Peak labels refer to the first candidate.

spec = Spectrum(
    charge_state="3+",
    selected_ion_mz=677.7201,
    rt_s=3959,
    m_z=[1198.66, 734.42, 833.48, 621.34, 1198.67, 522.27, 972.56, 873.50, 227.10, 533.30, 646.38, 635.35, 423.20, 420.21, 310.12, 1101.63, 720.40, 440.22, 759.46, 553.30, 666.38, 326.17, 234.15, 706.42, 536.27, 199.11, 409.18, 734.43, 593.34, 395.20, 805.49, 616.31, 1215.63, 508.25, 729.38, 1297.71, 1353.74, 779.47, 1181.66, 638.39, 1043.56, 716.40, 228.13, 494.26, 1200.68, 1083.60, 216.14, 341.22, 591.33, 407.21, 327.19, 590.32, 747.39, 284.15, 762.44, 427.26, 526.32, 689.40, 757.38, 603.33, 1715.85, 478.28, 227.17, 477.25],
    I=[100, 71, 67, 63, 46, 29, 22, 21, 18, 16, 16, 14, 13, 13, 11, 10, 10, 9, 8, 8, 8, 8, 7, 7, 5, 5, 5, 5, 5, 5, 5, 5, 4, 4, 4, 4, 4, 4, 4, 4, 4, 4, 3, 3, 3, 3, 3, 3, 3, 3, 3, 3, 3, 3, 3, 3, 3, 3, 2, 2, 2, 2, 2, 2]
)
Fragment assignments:
b7	734.42
b8	833.48
b6	621.34
y11	1198.67
b5	522.27
y9	972.56
y8	873.50
internal-PE	227.10
y5	533.30
y6	646.38
b4	423.20
y4	420.21
b3	310.12
y10	1101.63
internal-PEVN	440.22
y7	759.46
internal-PEVNL	553.30
internal-PEVNLL	666.38
y2	234.15
a7	706.42
internal-PE-CO	199.11
a6	593.34
a4	395.20
a8	805.49
y12	1297.71
y11-NH3	1181.66
b7-H2O	716.40
internal-NL	228.13
y10-H2O	1083.60
y2-H2O	216.14
internal-NLL	341.22
y11-NH3++	591.33
internal-DIVV	427.26
b6-H2O	603.33
y9-NH3++	478.28
internal-LL	227.17
Candidate: GHDIVVLVPEVNLLLGESK, very strong
Modified residues: none; Molecular formula: C92H155N23O28; Calculated monoisotopic mass: 2030.1412 Da; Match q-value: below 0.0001; Neutral mass: 2030.138 Da; Stretches of unproven order: G1-D3, G16-E17, S18-K19

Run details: Enzyme: trypsin.